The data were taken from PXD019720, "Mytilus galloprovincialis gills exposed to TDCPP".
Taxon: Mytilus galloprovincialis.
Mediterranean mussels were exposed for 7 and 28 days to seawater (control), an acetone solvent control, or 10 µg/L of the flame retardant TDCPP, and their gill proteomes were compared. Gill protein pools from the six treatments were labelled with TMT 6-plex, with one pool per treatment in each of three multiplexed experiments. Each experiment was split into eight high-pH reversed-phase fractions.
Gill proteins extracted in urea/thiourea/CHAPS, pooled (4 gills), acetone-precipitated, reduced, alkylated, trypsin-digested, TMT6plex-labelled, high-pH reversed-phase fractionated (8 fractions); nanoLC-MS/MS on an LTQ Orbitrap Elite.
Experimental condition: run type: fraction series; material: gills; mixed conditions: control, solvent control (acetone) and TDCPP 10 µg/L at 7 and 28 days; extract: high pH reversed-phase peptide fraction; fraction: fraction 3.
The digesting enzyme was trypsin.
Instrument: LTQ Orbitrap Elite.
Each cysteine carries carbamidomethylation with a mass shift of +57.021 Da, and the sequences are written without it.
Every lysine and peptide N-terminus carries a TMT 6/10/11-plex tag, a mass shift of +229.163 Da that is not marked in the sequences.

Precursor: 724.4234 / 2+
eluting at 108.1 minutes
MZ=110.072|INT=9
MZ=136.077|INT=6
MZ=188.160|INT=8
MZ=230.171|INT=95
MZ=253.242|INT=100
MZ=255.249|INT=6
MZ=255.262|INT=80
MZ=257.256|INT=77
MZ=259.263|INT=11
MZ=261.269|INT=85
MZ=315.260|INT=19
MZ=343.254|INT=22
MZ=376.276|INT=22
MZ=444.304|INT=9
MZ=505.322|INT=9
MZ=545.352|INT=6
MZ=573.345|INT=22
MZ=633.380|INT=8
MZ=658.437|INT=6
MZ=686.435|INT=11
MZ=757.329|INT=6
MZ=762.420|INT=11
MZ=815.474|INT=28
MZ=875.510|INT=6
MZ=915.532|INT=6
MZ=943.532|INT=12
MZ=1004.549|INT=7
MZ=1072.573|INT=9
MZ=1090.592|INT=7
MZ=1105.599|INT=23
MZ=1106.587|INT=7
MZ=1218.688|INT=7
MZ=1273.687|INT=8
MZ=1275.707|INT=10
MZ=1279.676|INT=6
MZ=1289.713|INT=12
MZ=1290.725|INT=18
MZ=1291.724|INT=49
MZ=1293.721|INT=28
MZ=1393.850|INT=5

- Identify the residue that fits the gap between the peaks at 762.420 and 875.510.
  The distance between the peaks is 113.090, which fits the residue mass of leucine or isoleucine (L/I), 113.084.

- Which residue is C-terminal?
  Lysine, i.e. K.

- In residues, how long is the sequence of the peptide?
  8 amino acid residues.

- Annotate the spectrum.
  [(376.276, "y1"), (505.322, "y2"), (633.380, "y3"), (762.420, "y4"), (875.510, "y5"), (1004.549, "y6"), (1105.599, "y7"), (343.254, "b1"), (444.304, "b2"), (573.345, "b3"), (686.435, "b4"), (815.474, "b5"), (943.532, "b6"), (1072.573, "b7"), (315.260, "a1"), (545.352, "a3"), (658.437, "a4"), (915.532, "a6"), (230.171, "intact tag")]

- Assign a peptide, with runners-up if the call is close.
  ITELEQEK
Est. probability: 0.99

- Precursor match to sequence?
  Compared with the calculated m/z (724.4241), the error amounts to -0.9 ppm.

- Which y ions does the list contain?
  y1, y2, y3, y4, y5, y6 and y7.